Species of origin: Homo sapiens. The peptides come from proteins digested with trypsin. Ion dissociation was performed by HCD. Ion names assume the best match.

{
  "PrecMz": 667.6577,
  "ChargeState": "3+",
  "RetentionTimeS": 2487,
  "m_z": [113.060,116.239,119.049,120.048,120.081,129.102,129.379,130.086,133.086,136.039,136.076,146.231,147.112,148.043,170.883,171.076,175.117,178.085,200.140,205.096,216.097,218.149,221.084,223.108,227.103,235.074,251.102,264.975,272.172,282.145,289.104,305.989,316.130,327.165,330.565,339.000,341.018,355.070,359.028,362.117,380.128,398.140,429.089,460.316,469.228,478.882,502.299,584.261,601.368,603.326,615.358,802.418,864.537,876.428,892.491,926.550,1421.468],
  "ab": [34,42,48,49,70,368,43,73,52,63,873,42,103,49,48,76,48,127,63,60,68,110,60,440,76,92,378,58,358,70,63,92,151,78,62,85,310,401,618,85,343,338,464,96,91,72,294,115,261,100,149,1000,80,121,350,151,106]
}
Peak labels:
y_1 +K	147.112
y_2 +A	218.149
y_5 +GNI	502.299
y_6 +V	601.368
y_9 +GSF	892.491
y_15++	802.418
b_2 +YS	251.102
b_3 +M(+15.99)	398.140
y_1-H2O	129.102
y_1-NH3	130.086
y_2-H2O	200.140
b_3-H2O	380.128
a_2	223.108
PE internal	227.103
SM(+15.99) internal	235.074
PEEL internal	469.228
imm. F	120.081
imm. Y	136.076
Candidate: YSM(+15.99)PEELDKGSFVGNIAK [highly likely, 90%]
Modifications: oxidation on M3
Theoretical neutral mass: 1999.9561 Da
Mass error: -2.4 ppm
Cleavages seen: 7 of 17
Protein: Protocadherin gamma-A5 (PCDHGA5, Q9Y5G8)
Position in protein: 33-50
Taxon: Homo sapiens
Neutral mass: 1999.951 Da